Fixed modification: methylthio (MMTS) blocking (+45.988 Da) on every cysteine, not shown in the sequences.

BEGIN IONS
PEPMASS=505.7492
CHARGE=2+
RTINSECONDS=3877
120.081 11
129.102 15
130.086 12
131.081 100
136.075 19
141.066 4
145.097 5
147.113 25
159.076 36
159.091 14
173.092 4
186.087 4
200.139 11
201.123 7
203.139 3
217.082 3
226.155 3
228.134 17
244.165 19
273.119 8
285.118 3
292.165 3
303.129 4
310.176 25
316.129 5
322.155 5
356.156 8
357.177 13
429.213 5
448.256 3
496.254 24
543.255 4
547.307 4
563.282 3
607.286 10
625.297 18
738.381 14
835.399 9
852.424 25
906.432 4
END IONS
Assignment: SANLEWYK
Confidence: 0.99
Modified residues: none
Elemental formula: C47H67N11O14
Calculated mass: 1009.4869 Da
Precursor error: -3.0 ppm
Explained intensity: 83%
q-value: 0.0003
Residues whose order the peaks leave open: S1-A2
Assignments:
y1-H2O	129.102
y1-NH3	130.086
a2	131.081
imm(Y)	136.075
b2-H2O	141.066
y1	147.113
b2	159.076
imm(W)	159.091
int. AN	186.087
int. NL-CO	200.139
int. NL	228.134
b3	273.119
y2-H2O	292.165
y2	310.176
int. EW	316.129
int. NLE	357.177
int. LEW	429.213
y3	496.254
int. NLEW	543.255
y4-H2O	607.286
y4	625.297
y5	738.381
y6-NH3	835.399
y6	852.424
y7-NH3	906.432

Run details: Sample source (organism): Marchantia polymorpha. Proteolysis: trypsin. Tandem mass spectra were obtained on Orbitrap Exploris 480 by means of HCD fragmentation.